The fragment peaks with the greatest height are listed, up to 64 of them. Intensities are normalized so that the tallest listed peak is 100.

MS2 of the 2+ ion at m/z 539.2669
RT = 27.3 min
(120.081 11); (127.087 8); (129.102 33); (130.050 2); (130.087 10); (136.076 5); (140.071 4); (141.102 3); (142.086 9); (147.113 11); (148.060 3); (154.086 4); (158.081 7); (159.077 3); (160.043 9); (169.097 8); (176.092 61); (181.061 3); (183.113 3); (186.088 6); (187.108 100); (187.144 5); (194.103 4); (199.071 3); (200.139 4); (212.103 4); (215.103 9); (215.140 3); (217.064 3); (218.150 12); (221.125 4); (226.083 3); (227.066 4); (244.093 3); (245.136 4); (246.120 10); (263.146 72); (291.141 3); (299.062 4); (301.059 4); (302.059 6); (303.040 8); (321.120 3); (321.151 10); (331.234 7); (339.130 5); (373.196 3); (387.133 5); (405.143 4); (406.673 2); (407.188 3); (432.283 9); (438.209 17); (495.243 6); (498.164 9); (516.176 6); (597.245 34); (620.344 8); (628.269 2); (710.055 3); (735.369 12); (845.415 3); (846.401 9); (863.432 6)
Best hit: DVQDGMTIAK - 0.99
Mods: none
Elemental formula: C44H76N12O17S
Theoretical neutral mass: 1076.5172 Da
Bonds covered: 7 of 9
Source protein: Aldehyde dehydrogenase, mitochondrial (ALDH2, P05091)
Location: 405-414
Peptide ends: one end was not made by the enzyme
Identified fragments: y1-H2O (129.102), y1-NH3 (130.087), y1 (147.113), a2 (187.108), y2-H2O (200.139), b2 (215.103), y2 (218.150), y3 (331.234), internal DGMT (405.143), y4 (432.283), y6 (620.344), y7 (735.369), y8-H2O (845.415), y8-NH3 (846.401), y8 (863.432)

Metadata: The sample was taken from Homo sapiens. Proteins were cut into peptides with trypsin. Instrument: Q Exactive HF (fragmentation by HCD).